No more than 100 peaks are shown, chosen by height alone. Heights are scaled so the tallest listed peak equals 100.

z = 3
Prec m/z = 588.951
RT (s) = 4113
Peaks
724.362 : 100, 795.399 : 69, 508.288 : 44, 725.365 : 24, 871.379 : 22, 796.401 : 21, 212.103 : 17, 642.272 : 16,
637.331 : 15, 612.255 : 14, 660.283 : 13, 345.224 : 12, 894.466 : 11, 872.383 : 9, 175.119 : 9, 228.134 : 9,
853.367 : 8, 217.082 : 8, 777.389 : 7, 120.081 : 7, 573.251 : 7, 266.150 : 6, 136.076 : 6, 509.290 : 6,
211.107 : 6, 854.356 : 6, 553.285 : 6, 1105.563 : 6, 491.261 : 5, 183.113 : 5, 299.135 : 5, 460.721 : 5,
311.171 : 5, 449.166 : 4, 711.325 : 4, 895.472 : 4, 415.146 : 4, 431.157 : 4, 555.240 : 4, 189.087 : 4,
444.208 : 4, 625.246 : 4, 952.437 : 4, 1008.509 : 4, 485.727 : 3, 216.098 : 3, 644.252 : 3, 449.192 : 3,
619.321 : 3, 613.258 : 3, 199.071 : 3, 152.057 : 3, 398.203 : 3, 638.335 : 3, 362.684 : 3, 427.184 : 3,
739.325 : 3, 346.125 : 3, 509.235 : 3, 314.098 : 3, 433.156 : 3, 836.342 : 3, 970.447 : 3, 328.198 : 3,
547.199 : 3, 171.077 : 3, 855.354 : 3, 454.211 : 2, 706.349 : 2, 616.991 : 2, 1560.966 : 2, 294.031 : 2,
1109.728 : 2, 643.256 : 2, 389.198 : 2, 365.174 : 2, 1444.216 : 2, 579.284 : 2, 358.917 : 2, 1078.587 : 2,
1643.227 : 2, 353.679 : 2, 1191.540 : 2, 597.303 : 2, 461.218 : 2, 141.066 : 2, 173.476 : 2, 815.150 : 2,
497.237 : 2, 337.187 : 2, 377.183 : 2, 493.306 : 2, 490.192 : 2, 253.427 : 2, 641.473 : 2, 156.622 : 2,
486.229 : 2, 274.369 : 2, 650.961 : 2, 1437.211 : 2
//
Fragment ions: 175.119 -> y1 +R; 345.224 -> y3 +GI; 508.288 -> y4 +Y; 637.331 -> y5 +E; 724.362 -> y6 +S; 362.684 -> y6^2+; 795.399 -> y7 +A; 398.203 -> y7^2+; 894.466 -> y8 +V; 1008.509 -> y9 +N; 1105.563 -> y10 +P; 553.285 -> y10^2+; 228.134 -> b2 +LN; 444.208 -> b4 +TD; 573.251 -> b5 +E; 660.283 -> b6 +S; 871.379 -> b8 +PN; 970.447 -> b9 +V; 328.198 -> y3-17; 491.261 -> y4-17; 619.321 -> y5-18; 706.349 -> y6-18; 353.679 -> y6-18^2+; 777.389 -> y7-18; 389.198 -> y7-18^2+; 211.107 -> b2-17; 311.171 -> b3-18; 427.184 -> b4-17; 555.240 -> b5-18; 642.272 -> b6-18; 643.256 -> b6-17; 739.325 -> b7-18; 853.367 -> b8-18; 854.356 -> b8-17; 952.437 -> b9-18; 189.087 -> int TD-28; 199.071 -> int TD-18; 212.103 -> int PN; 216.098 -> int NT; 217.082 -> int TD; 299.135 -> int SPN; 346.125 -> int TDE; 433.156 -> int TDES; 136.076 -> immonium Y; 509.290 -> y4 iso1; 638.335 -> y5 iso1; 725.365 -> y6 iso1; 796.401 -> y7 iso1; 855.354 -> b8-17 iso1; 872.383 -> b8 iso1; 895.472 -> y8 iso1
Best hit: LNTDESPNVASEYGIR
Reliability: confident
Close rivals: none close
PTMs: none
Share of listed intensity explained: 78%
Bonds covered: 12 of 15
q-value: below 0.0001
Protein match: Thioredoxin M-type, chloroplastic (TRXM, P23400)
Location: 90-105
Measured neutral mass: 1763.831 Da

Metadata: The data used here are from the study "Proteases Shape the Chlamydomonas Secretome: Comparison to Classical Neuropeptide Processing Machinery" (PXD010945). Source organism: Chlamydomonas reinhardtii. Soluble secretome of mating Chlamydomonas reinhardtii gametes (plus and minus mixed) was analysed to find proteases and cleaved extracellular matrix proteins such as pherophorins. Proteins were fractionated by SDS-PAGE gel slices and identified by LC-MS/MS. Runs are replicate secretome preparations without a comparison between conditions. Sample details: material: soluble secretome of mating gametes; extract: SDS-PAGE gel slice, tryptic digest. Digestion was done with trypsin. Mass spectrometer: Orbitrap Fusion.